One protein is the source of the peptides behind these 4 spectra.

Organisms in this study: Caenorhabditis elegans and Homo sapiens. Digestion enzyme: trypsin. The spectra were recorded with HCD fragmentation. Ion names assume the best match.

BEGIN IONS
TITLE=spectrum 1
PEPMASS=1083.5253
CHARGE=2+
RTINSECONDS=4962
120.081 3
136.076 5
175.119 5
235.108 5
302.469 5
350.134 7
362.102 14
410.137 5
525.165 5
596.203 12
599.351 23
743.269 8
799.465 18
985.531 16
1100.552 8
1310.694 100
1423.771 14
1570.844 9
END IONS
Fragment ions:
* 120.081 = imm(F)
* 136.076 = imm(Y)
* 175.119 = y1
* 235.108 = internal YA
* 350.134 = internal DYA
* 362.102 = b3
* 410.137 = internal MDY
* 525.165 = b4
* 596.203 = b5
* 599.351 = y5
* 743.269 = b6
* 799.465 = y7
* 985.531 = y9
* 1100.552 = y10
* 1310.694 = y12
* 1423.771 = y13
* 1570.844 = y14
Top candidate: DMDYAFLPIDADSIPEVVR - 99%

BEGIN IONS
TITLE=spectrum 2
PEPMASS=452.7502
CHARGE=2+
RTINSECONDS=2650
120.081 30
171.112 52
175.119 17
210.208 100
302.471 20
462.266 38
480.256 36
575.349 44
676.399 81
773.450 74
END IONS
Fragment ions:
* 175.119 = y1
* 462.266 = y4
* 575.349 = y5
* 676.399 = y6
* 773.450 = y7
Top candidate: MPTISSIR - 99%

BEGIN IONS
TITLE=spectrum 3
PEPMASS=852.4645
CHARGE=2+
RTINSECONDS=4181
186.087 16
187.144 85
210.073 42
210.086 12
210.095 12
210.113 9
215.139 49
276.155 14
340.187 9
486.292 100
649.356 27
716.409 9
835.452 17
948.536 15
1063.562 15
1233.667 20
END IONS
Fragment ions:
* 186.087 = internal AN
* 187.144 = a2
* 215.139 = b2
* 276.155 = y2
* 340.187 = internal PLE
* 486.292 = y4
* 649.356 = y5
* 835.452 = y7
* 948.536 = y8
* 1063.562 = y9
* 1233.667 = y11
Top candidate: TLANAGLDLSVYPLEK - 99%

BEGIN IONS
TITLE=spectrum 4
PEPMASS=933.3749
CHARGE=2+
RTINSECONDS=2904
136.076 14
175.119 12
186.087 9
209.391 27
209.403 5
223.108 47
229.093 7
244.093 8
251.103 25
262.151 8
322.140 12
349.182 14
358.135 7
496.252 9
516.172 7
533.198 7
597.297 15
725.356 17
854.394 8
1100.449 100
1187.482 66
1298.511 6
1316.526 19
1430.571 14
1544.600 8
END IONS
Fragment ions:
* 136.076 = imm(Y)
* 175.119 = y1
* 186.087 = internal AN
* 223.108 = a2
* 229.093 = internal NN
* 244.093 = internal NE
* 251.103 = b2
* 262.151 = y2
* 322.140 = b3
* 349.182 = y3
* 358.135 = internal NNE
* 496.252 = y4
* 533.198 = b5-NH3
* 597.297 = y5
* 725.356 = y6
* 854.394 = y7
* 1100.449 = y9
* 1187.482 = y10
* 1298.511 = y11-H2O
* 1316.526 = y11
* 1430.571 = y12
* 1544.600 = y13
Top candidate: SYANNESPC[Methylthio]EQTFSSR - 99%

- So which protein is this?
  Vitellogenin-6 (vit-6, P18948, Caenorhabditis elegans).